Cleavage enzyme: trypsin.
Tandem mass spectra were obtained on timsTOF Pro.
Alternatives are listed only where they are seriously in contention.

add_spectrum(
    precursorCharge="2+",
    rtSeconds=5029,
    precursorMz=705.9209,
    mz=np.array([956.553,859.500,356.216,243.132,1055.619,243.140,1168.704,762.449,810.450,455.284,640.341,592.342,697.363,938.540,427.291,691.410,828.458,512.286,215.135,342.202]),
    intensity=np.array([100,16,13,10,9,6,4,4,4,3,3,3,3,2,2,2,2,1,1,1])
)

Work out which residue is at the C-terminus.
K, that is, lysine.

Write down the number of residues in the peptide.
13 residues long.

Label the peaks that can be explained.
y5 (592.342), y6 (691.410), y7 (762.449), y8 (859.500), y9 (956.553), y10 (1055.619), y11 (1168.704), b2 (243.132), b3 (356.216), b4 (455.284), a2 (215.135), a4 (427.291), EIV internal (342.202), PPAVF internal (512.286), PPAVFQ internal (640.341)

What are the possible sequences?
{"LEIVPPAVFQGLK": "99%"}